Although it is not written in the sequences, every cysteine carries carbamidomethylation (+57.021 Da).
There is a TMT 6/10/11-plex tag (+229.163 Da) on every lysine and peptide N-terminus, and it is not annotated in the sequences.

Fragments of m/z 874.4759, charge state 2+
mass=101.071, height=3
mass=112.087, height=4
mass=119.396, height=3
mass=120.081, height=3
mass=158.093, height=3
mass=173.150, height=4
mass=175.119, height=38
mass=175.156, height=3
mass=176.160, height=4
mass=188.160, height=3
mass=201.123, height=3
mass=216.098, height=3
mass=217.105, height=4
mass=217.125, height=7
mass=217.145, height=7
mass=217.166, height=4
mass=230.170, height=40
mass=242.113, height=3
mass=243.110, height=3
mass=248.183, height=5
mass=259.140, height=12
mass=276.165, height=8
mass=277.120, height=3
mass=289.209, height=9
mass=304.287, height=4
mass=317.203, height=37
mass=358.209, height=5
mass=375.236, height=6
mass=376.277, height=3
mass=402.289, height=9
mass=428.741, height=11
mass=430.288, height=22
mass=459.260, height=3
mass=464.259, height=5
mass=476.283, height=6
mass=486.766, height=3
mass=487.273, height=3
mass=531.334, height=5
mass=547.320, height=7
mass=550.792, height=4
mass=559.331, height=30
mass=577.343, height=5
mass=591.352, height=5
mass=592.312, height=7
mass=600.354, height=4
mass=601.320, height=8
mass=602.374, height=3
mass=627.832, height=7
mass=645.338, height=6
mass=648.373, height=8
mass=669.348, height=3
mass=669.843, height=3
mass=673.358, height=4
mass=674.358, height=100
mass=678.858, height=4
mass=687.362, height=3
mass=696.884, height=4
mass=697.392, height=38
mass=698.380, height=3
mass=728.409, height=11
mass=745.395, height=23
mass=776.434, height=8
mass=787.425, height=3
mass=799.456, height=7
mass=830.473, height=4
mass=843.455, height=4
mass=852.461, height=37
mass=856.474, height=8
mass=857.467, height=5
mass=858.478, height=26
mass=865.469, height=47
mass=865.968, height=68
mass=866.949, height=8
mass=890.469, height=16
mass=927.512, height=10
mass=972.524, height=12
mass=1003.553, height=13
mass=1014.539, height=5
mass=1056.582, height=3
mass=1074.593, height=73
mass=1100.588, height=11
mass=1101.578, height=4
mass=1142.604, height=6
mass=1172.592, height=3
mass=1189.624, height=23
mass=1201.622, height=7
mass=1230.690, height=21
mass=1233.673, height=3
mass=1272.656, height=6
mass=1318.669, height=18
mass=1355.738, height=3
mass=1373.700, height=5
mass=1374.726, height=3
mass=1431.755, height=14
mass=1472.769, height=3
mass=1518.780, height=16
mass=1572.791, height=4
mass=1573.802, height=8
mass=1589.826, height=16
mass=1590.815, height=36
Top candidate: SLEDALNQTATVTR
Posterior probability: 0.99
Modified residues: only the fixed ones | Precursor mass error: +3.3 ppm | Explained intensity: 64% | Backbone bonds with an ion: 13 of 13 | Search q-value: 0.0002 | Source protein: MICOS complex subunit Mic60 (Immt, Q3KR86) | Position in protein: 175-188 | Organism: Rattus norvegicus | Order not fixed by the main ion series: none
Annotation: immonium Q 101.071; immonium R-17 112.087; y1-17 158.093; y1 175.119; TV internal 201.123; intact tag 230.170; NQ internal 243.110; y2-17 259.140; y2 276.165; a1 289.209; b1 317.203; y3-17 358.209; y3 375.236; a2 402.289; b2 430.288; y4-17 459.260; y4 476.283; a3 531.334; y5 547.320; b3 559.331; y6 648.373; b4 674.358; b5 745.395; y7 776.434; b6 858.478; precursor-18^2+ 865.469; precursor-17^2+ 865.968; y8 890.469; b7 972.524; y9 1003.553; y10-18 1056.582; y10 1074.593; b8 1100.588; y11-17 1172.592; y11 1189.624; b9 1201.622; b10 1272.656; y12 1318.669; b11 1373.700; y13 1431.755; b12 1472.769

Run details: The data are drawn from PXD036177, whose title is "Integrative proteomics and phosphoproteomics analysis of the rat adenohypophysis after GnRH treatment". The sample is from Rattus norvegicus. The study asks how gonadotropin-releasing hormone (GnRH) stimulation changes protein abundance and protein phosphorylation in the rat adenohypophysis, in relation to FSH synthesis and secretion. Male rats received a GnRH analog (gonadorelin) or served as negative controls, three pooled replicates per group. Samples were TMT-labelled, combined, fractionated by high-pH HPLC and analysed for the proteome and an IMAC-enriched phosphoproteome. Experimental condition: material: adenohypophysis; multiplexed conditions: negative control and GnRH (gonadorelin) treated. Proteolysis was carried out with trypsin. Instrument: Q Exactive HF, HCD.